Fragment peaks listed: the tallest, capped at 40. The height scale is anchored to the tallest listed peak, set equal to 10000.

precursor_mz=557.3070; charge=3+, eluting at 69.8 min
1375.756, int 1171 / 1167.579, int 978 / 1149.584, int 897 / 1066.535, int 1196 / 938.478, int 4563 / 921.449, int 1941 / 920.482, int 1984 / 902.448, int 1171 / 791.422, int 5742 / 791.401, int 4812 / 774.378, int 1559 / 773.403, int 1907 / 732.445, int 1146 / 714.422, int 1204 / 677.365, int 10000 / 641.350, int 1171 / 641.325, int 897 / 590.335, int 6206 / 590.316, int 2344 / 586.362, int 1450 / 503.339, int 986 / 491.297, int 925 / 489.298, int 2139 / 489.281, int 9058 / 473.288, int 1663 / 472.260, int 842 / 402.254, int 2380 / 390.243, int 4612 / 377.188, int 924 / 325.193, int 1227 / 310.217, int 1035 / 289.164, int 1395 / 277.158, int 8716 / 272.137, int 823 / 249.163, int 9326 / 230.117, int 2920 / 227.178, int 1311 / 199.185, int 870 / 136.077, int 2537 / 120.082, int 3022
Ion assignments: 289.164 [y2 +NR], 402.254 [y3 +L], 489.281 [y4 +S], 590.335 [y5 +T], 677.365 [y6 +S], 791.401 [y7 +N], 938.478 [y8 +F], 1066.535 [y9 +Q], 1167.579 [y10 +T], 277.158 [b2 +IY], 390.243 [b3 +I], 732.445 [b6 +LTQ], 272.137 [y2-NH3], 472.260 [y4-NH3], 773.403 [y7-H2O], 774.378 [y7-NH3], 920.482 [y8-H2O], 921.449 [y8-NH3], 1149.584 [y10-H2O], 1375.756 [y12-H2O], 586.362 [b5-H2O], 714.422 [b6-H2O], 249.163 [a2], 227.178 [internal IL], 230.117 [internal TQ], 120.082 [immonium F], 136.077 [immonium Y]
Likeliest peptide: IYILTQFNSTSLNR
Probability correct: 99%
Chemical formula: C75H120N20O23
Mass error: +9.4 ppm
Backbone bonds with an ion: 11 of 13
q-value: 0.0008
Measured neutral mass: 1668.899 Da

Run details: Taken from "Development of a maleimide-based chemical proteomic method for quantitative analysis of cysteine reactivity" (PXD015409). The sample is from Chlamydomonas reinhardtii. Sample details: strain: CC-2895 6145c mt-; genotype: wild type; material: cells; medium: Tris-acetate-phosphate (TAP); time: mid-log phase; treatment: N-propargylmaleimide labelling. Enzyme: trypsin. Acquisition instrument: TripleTOF 5600.